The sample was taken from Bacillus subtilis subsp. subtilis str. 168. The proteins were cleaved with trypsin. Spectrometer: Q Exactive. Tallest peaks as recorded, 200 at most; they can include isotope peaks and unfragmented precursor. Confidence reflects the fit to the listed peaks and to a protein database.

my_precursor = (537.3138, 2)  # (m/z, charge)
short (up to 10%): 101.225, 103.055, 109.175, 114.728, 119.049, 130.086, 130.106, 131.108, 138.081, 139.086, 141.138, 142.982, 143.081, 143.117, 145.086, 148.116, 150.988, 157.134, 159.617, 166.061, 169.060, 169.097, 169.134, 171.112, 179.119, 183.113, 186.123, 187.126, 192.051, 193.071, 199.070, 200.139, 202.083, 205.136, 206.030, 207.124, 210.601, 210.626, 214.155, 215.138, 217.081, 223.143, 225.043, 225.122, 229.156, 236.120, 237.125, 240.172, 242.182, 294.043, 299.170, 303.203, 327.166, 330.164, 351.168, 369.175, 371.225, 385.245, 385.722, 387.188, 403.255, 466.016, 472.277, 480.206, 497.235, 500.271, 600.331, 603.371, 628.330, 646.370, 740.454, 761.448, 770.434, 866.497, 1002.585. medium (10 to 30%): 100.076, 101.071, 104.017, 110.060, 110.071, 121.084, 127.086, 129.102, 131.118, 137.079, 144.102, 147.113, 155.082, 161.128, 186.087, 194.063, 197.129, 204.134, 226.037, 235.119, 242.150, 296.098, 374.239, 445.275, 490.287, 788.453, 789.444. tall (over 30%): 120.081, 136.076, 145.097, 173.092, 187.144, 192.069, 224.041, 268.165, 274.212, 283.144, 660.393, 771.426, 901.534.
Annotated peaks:
- 660.393: y6
- 771.426: y7-NH3
- 173.092: b2
- 145.097: a2
- 268.165: b3-H2O
- 901.534: y8
- 788.453: y7
- 129.102: y1-H2O
- 490.287: y4
- 155.082: b2-H2O
- 101.071: immonium Q
- 147.113: y1
- 770.434: y7-H2O
- 130.086: y1-NH3
- 603.371: y5
- 299.170: LQG internal
- 385.245: y3-H2O
- 403.255: y3
- 385.722: y7-H2O²⁺
- 472.277: y4-H2O
- 148.116: y1+i
- 1002.585: y9
- 130.106: y1-H2O+i
Peptide call: ATLQGLSE[Methyl]LK (0.45) / ATLQGLSELK[Methyl] (0.10) / none of these (0.45)
The doubt is over which residue is modified.
Measured neutral mass: 1072.613 Da